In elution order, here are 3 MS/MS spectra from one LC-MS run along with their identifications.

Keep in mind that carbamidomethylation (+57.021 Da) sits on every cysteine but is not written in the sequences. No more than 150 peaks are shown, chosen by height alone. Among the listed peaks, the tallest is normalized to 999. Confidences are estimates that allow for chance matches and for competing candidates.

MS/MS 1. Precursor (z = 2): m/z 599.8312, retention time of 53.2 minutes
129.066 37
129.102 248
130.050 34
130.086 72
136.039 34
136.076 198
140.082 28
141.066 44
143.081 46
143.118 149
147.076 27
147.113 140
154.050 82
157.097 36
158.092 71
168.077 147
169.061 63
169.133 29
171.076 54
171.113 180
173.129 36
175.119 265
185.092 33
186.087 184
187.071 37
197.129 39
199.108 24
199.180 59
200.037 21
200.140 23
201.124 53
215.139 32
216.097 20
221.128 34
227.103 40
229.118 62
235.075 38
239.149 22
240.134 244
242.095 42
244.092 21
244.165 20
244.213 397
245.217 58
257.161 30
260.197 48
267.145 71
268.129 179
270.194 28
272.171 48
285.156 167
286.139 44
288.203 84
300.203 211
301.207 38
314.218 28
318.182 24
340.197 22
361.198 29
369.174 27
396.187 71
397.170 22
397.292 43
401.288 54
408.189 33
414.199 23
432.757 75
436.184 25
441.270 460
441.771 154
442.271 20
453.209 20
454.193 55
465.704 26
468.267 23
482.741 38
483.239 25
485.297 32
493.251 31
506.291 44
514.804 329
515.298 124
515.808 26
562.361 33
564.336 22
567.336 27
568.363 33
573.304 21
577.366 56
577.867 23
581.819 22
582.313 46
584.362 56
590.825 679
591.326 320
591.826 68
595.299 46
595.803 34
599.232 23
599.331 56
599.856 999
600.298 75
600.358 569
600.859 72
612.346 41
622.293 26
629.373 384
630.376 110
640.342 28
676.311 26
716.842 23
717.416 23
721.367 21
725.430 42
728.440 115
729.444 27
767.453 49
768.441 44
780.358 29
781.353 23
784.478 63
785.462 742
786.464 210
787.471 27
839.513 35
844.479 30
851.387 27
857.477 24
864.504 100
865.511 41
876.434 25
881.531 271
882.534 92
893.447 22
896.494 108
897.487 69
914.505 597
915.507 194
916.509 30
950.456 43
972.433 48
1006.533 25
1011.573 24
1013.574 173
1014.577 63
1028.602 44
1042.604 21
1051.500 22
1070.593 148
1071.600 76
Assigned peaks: 175.119 -> y1 | 288.203 -> y2 | 401.288 -> y3 | 629.373 -> y5 | 728.440 -> y6 | 785.462 -> y7 | 914.505 -> y8 | 1013.574 -> y9 | 1070.593 -> y10 | 186.087 -> b2 | 285.156 -> b3 | 414.199 -> b4 | 270.194 -> y2-H2O | 612.346 -> y5-NH3 | 768.441 -> y7-NH3 | 896.494 -> y8-H2O | 168.077 -> b2-H2O | 169.061 -> b2-NH3 | 267.145 -> b3-H2O | 268.129 -> b3-NH3 | 396.187 -> b4-H2O | 397.170 -> b4-NH3 | 453.209 -> b5-H2O | 454.193 -> b5-NH3 | 780.358 -> b8-H2O | 893.447 -> b9-H2O | 1006.533 -> b10-H2O | 158.092 -> a2 | 257.161 -> a3 | 590.825 -> precursor-H2O²⁺ | 129.102 -> GV-CO internal | 157.097 -> GV internal | 187.071 -> EG internal | 201.124 -> VE-CO internal | 229.118 -> VE internal | 286.139 -> GVE internal | 591.326 -> precursor-H2O²⁺ M+1 | 591.826 -> precursor-H2O²⁺ M+2 | 630.376 -> y5 M+1 | 729.444 -> y6 M+1 | 786.464 -> y7 M+1 | 787.471 -> y7 M+2 | 915.507 -> y8 M+1 | 916.509 -> y8 M+2 | 1014.577 -> y9 M+1 | 1071.600 -> y10 M+1
Peptide matches:
- QGVEGVNNLIR (very strong, 99%)
Elemental formula: C50H87N17O17
Matched intensity: 44%
From protein: Rhodanese domain-containing protein (EHI_177300, C4LY34)
Organism: Entamoeba histolytica
Order taken from the database: none

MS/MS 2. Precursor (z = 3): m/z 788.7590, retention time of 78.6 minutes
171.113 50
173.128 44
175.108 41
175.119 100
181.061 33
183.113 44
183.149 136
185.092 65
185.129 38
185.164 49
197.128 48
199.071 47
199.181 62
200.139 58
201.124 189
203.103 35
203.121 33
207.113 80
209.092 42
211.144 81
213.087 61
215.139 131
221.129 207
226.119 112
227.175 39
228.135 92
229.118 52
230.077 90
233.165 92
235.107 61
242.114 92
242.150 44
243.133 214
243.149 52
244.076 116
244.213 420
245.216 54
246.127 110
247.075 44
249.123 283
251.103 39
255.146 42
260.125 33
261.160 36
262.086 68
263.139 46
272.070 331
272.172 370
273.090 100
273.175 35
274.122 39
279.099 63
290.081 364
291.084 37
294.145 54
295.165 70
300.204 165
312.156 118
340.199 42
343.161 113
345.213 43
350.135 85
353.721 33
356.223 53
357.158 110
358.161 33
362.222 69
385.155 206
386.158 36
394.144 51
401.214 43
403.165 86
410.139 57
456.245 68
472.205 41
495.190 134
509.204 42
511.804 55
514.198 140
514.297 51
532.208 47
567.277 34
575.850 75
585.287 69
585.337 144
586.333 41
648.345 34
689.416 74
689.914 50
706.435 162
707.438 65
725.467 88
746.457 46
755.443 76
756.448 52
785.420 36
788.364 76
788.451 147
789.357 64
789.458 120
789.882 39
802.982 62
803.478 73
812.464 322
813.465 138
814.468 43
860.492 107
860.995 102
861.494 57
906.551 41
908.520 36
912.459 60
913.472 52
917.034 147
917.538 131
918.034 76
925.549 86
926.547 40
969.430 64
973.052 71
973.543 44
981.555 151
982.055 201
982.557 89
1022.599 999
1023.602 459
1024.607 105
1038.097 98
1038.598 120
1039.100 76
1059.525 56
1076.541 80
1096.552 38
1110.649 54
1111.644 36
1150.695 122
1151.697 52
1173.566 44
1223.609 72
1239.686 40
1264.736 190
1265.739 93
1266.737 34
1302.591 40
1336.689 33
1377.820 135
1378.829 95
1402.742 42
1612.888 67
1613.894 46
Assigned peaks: 175.119 -> y1 | 272.172 -> y2 | 401.214 -> y3 | 514.297 -> y4 | 585.337 -> y5 | 755.443 -> y7 | 812.464 -> y8 | 925.549 -> y9 | 1022.599 -> y10 | 511.804 -> y10²⁺ | 1150.695 -> y11 | 575.850 -> y11²⁺ | 1264.736 -> y12 | 1377.820 -> y13 | 689.416 -> y13²⁺ | 802.982 -> y15²⁺ | 860.492 -> y16²⁺ | 917.034 -> y17²⁺ | 981.555 -> y18²⁺ | 1038.097 -> y19²⁺ | 290.081 -> b2 | 403.165 -> b3 | 532.208 -> b4 | 255.146 -> y2-NH3 | 908.520 -> y9-NH3 | 272.070 -> b2-H2O | 385.155 -> b3-H2O | 514.198 -> b4-H2O | 969.430 -> b8-H2O | 262.086 -> a2 | 171.113 -> IG internal | 183.149 -> PI-CO internal | 185.129 -> IA internal | 199.181 -> IL-CO internal | 200.139 -> NI-CO internal | 201.124 -> LD-CO internal | 211.144 -> PI internal | 215.139 -> IE-CO internal | 227.175 -> IL internal | 228.135 -> NI internal | 229.118 -> LD internal | 230.077 -> DN internal | 242.150 -> GIA internal | 243.133 -> IE internal | 246.127 -> CI-CO internal | 274.122 -> CI internal | 340.199 -> NKP internal | 343.161 -> LDN internal | 358.161 -> ELD internal | 456.245 -> LDNI internal | 472.205 -> ELDN internal | 273.175 -> y2 M+1 | 291.084 -> b2 M+1 | 386.158 -> b3-H2O M+1 | 689.914 -> y13²⁺ M+1 | 756.448 -> y7 M+1 | 803.478 -> y15²⁺ M+1 | 813.465 -> y8 M+1 | 814.468 -> y8 M+2 | 860.995 -> y16²⁺ M+1 | 861.494 -> y16²⁺ M+2 | 917.538 -> y17²⁺ M+1 | 918.034 -> y17²⁺ M+2 | 926.547 -> y9 M+1 | 982.055 -> y18²⁺ M+1 | 982.557 -> y18²⁺ M+2 | 1023.602 -> y10 M+1 | 1024.607 -> y10 M+2 | 1038.598 -> y19²⁺ M+1 | 1039.100 -> y19²⁺ M+2 | 1151.697 -> y11 M+1 | 1265.739 -> y12 M+1 | 1266.737 -> y12 M+2 | 1378.829 -> y13 M+1
Peptide matches:
- ECIELDNILNKPIGGIALEPR (very strong, 99%)
Elemental formula: C103H174N28O33S
Matched intensity: 61%
From protein: Uncharacterized protein (EHI_096670, C4LWH9)
Organism: Entamoeba histolytica
Order taken from the database: E1-C2, N7-I8, G15-I16

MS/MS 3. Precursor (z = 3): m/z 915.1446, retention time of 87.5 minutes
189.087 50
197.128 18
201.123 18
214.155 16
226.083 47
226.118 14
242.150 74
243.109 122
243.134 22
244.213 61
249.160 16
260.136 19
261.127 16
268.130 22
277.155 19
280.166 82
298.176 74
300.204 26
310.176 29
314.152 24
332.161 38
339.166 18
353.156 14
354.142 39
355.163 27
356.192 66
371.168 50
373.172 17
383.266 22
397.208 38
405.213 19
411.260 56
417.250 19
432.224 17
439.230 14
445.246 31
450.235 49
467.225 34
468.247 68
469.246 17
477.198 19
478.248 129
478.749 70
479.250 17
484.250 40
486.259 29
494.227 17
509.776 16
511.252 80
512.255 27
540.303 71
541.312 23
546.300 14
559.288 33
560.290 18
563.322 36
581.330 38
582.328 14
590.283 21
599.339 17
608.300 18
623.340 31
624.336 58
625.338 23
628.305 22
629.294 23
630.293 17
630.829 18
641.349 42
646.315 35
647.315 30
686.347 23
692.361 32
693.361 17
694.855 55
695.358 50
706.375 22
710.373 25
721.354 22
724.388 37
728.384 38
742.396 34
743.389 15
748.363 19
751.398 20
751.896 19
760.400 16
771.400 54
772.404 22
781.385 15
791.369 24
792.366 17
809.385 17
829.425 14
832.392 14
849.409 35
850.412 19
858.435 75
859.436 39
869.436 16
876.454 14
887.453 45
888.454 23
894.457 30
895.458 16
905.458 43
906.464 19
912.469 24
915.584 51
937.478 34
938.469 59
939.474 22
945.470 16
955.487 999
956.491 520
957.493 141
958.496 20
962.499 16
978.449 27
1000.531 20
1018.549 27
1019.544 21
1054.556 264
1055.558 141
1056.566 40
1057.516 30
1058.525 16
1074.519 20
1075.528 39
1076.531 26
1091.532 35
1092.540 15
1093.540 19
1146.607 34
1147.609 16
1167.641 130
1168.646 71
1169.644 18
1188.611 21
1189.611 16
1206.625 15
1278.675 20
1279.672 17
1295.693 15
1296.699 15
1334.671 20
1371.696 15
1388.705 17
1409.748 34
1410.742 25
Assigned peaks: 310.176 -> y2 | 397.208 -> y3 | 511.252 -> y4 | 624.336 -> y5 | 771.400 -> y6 | 858.435 -> y7 | 955.487 -> y8 | 478.248 -> y8²⁺ | 1054.556 -> y9 | 1167.641 -> y10 | 1295.693 -> y11 | 1409.748 -> y12 | 189.087 -> b2 | 373.172 -> b4 | 486.259 -> b5 | 599.339 -> b6 | 728.384 -> b7 | 829.425 -> b8 | 1093.540 -> b10 | 1206.625 -> b11 | 494.227 -> y4-NH3 | 937.478 -> y8-H2O | 938.469 -> y8-NH3 | 1278.675 -> y11-NH3 | 760.400 -> y13-H2O²⁺ | 268.130 -> b3-H2O | 355.163 -> b4-H2O | 468.247 -> b5-H2O | 581.330 -> b6-H2O | 710.373 -> b7-H2O | 912.469 -> b9-H2O | 1075.528 -> b10-H2O | 1188.611 -> b11-H2O | 197.128 -> VP internal | 201.123 -> SL internal | 214.155 -> LQ-CO internal | 242.150 -> LQ internal | 243.109 -> QN internal | 243.134 -> LE internal | 249.160 -> YL-CO internal | 277.155 -> YL internal | 280.166 -> PSL-H2O internal | 298.176 -> PSL internal | 314.152 -> PSF-H2O internal | 332.161 -> PSF internal | 356.192 -> LQN internal | 371.168 -> QNQ internal | 405.213 -> YLQ internal | 411.260 -> PSLL internal | 445.246 -> PSFL internal | 479.250 -> TTYL internal | 484.250 -> LQNQ internal | 540.303 -> PSLLE internal | 559.288 -> PSFLN internal | 641.349 -> PSLLET internal | 646.315 -> PSFLNS internal | 469.246 -> b5-H2O M+1 | 478.749 -> y8²⁺ M+1 | 512.255 -> y4 M+1 | 560.290 -> PSFLN internal M+1 | 582.328 -> b6-H2O M+1 | 625.338 -> y5 M+1 | 647.315 -> PSFLNS internal M+1 | 772.404 -> y6 M+1 | 859.436 -> y7 M+1 | 939.474 -> y8-NH3 M+1 | 956.491 -> y8 M+1 | 957.493 -> y8 M+2 | 958.496 -> y8 M+3 | 1055.558 -> y9 M+1 | 1056.566 -> y9 M+2 | 1076.531 -> b10-H2O M+1 | 1168.646 -> y10 M+1 | 1169.644 -> y10 M+2 | 1189.611 -> b11-H2O M+1 | 1279.672 -> y11-NH3 M+1 | 1296.699 -> y11 M+1 | 1410.742 -> y12 M+1
Peptide matches:
- STPSLLETTYLQNQLVPSFLNSYK (very strong, 99%)
Elemental formula: C125H195N29O40
Matched intensity: 73%
From protein: Tubulin interacting protein, putative (EHI_103790, C4LVM1)
Organism: Entamoeba histolytica
Order taken from the database: S1-T2, P3-S4, T9-Y10, Y23-K24

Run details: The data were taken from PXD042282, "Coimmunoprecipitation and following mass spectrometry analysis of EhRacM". This one is from Entamoeba histolytica HM-1:IMSS. Conditions of this sample: strain: HM-1:IMSS; material: trophozoites; genotype: empty vector (pEhEx-HA mock); treatment: DSP crosslinking; medium: BIS medium; extract: anti-HA co-immunoprecipitation eluate. Digestion of the proteins employed trypsin. MS used: Orbitrap Fusion Lumos.